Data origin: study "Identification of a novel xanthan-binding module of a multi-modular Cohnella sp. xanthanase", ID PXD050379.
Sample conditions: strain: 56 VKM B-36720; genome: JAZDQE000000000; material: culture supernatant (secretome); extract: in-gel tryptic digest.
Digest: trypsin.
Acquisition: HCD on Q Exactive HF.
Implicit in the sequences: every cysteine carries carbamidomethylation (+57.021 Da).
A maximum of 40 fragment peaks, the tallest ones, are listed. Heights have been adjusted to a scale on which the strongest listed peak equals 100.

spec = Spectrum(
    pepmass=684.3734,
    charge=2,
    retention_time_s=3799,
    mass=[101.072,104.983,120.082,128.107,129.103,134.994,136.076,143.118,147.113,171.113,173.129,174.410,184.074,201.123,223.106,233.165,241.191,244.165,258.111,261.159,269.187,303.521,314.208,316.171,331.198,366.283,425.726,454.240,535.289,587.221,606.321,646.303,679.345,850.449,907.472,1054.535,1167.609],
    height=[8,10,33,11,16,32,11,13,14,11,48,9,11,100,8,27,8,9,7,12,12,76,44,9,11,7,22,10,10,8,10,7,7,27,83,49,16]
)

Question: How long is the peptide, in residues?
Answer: Peptide length = 13 residues.

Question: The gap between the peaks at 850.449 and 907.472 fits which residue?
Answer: It works out to 57.023, which fits glycine (G) (residue mass 57.021).

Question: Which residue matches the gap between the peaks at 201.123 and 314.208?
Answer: Gap of 113.085 observed, consistent with residue mass 113.084 for leucine or isoleucine (L/I).

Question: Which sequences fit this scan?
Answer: SLLFGPFAGFSPK (0.99)

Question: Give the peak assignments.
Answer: 120.08: imm. F; 129.10: y1-H2O; 147.11: y1; 173.13: a2; 201.12: b2; 233.17: LF-CO internal; 244.17: y2; 261.16: LF internal; 314.21: b3; 331.20: y3; 425.73: y8^2; 454.24: y9^2; 535.29: y5; 606.32: y6; 850.45: y8; 907.47: y9; 1054.54: y10; 1167.61: y11

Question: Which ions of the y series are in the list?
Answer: y1, y2, y3, y5, y6, y8, y9, y10 and y11.

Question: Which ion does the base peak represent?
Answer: Ion b2 is the peak at m/z 201.123: the first 2 residues (SL), charge 1+.

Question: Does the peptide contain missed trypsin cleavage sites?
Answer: No, none.

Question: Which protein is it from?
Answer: Probable malate:quinone oxidoreductase (mqo, A0A3D9IMC6, Cohnella phaseoli), residues 313 to 325; number of other genes with the same peptide: 1.